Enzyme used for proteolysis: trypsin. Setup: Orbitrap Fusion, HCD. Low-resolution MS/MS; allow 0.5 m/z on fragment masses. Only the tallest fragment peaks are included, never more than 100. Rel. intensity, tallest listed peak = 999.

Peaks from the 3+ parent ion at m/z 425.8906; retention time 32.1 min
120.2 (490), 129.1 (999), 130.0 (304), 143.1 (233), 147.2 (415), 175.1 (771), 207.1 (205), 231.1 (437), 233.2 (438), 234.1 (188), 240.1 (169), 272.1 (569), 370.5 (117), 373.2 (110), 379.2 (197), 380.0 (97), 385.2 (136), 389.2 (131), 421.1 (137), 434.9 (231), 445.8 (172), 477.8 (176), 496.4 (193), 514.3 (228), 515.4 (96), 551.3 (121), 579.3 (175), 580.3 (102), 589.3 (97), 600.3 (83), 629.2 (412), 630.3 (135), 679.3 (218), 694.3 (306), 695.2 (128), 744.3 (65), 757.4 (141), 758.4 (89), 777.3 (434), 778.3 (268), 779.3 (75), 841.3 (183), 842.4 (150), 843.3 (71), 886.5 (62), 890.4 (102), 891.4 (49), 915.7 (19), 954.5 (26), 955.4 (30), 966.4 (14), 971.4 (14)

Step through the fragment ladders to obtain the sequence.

The precursor has m/z 425.8906 and charge 3+, which gives a neutral mass of 1274.650 Da.

From the C-terminus, the y series, with water plus one proton (19.018) as its origin:
y1 175.1: +156.1 = R
y2 272.1: +97.0 = P
y3 385.2: +113.1 = L/I
y4 514.3: +129.1 = E
y5 629.2: +114.9 = D
y6 757.4: +128.2 = K/Q
y7 886.5: +129.1 = E
From: last y ion; to: whole peptide (MH+); difference: 389.2 = a stretch of undetermined residues

The steps fix (389.2 Da)E(K/Q)DELPR, where a mass stands for residues that they leave open. Leu and Ile weigh the same, so both are written L.

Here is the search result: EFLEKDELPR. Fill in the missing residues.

The gap of 389.2 is EFL, calculated 389.195.
The whole peptide comes to 1274.651 Da, against 1274.650 measured.

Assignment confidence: very strong
Peak identities: {"Imm-F": 120.2, "y1": 175.1, "y2": 272.1, "y6^2+": 379.2, "y3": 385.2, "y7-H2O^2+": 434.9, "y4": 514.3, "y4 iso1": 515.4, "b9^2+": 551.3, "y5": 629.2, "y5 iso1": 630.3, "b6-H2O": 744.3, "y6": 757.4, "y6 iso1": 758.4, "y7": 886.5}